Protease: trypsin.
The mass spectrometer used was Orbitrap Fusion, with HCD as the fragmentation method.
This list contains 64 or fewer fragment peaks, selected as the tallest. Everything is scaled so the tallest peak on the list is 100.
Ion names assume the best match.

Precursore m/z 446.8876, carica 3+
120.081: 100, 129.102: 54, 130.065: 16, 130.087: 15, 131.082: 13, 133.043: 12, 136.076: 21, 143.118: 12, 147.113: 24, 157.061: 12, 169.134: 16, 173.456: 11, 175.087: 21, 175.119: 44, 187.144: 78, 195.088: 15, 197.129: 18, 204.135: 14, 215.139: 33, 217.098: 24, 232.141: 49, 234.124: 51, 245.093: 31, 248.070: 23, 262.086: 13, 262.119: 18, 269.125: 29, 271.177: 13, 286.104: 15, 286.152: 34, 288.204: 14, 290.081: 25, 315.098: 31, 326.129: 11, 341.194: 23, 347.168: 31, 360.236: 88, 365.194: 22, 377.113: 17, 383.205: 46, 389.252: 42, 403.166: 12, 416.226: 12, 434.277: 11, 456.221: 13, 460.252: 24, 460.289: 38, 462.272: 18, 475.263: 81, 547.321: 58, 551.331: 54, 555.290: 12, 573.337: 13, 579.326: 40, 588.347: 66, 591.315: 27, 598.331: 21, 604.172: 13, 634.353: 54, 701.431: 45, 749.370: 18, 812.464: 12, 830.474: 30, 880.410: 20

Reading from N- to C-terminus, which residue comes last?
K, lysine.

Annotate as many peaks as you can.
147.113 y1 +K, 360.236 y3 +GR, 475.263 y4 +D, 588.347 y5 +L, 701.431 y6 +L, 830.474 y7 +E, 262.119 b2 +NF, 129.102 y1-H2O, 130.087 y1-NH3, 812.464 y7-H2O, 245.093 b2-NH3, 234.124 a2, 377.113 SC(cam)E internal, 403.166 C(cam)EL internal, 120.081 Imm-F, 133.043 Imm-C(cam)

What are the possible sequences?
- NFSC(cam)ELLDGRK | firm, 99%
Likely co-fragmented peptide: ERPPVITIMGHVDHGK, 4+, precursor 447.24. Ions: 204.135 y2, 286.152 b2, 341.194 y3, 383.205 b3, 456.221 y4, 555.290 y5, 579.326 b5, 749.370 y7, 880.410 y8